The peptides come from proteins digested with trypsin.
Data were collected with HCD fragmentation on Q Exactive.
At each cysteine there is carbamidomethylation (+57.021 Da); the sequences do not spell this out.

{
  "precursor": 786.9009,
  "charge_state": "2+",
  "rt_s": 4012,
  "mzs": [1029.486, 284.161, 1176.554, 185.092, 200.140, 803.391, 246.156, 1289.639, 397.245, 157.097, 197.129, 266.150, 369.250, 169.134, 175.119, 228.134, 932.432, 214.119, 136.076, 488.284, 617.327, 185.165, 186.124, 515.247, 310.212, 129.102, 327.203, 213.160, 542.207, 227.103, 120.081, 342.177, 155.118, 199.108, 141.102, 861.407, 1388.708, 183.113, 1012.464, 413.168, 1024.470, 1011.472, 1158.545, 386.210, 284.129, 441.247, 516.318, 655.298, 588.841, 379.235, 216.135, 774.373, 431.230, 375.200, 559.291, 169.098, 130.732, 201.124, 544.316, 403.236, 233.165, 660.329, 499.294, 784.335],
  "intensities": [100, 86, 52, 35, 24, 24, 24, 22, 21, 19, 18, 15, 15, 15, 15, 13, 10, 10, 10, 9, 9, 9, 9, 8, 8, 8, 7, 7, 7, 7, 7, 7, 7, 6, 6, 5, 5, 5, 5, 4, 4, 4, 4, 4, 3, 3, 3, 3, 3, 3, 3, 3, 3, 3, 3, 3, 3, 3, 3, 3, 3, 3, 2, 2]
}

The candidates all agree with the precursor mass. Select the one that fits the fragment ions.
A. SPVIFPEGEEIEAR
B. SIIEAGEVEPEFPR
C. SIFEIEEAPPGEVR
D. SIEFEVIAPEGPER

Answer: A (SPVIFPEGEEIEAR). The matched b and y ions number 16 for A, 3 for B, 3 for C and 2 for D.

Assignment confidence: very high
Labelled peaks: Imm-F (120.08) | a_2 (157.10) | int(PV-CO) (169.13) | y_1 (175.12) | b_2 (185.09) | int(VI-CO) (185.17) | int(PV) (197.13) | int(PE-CO) (199.11) | int(VI) (213.16) | int(PE) (227.10) | y_2 (246.16) | b_3-H2O (266.15) | b_3 (284.16) | int(PVI) (310.21) | a_4 (369.25) | y_3 (375.20) | b_4-H2O (379.24) | b_4 (397.25) | int(PEGE) (413.17) | y_4 (488.28) | y_9(2+) (515.25) | a_5 (516.32) | int(PEGEE) (542.21) | b_5 (544.32) | y_5 (617.33) | int(PEGEEI) (655.30) | y_7 (803.39) | y_8 (932.43) | y_9-H2O (1011.47) | y_9-NH3 (1012.46) | y_9 (1029.49) | y_10-H2O (1158.55) | y_10 (1176.55) | y_11 (1289.64) | y_12 (1388.71)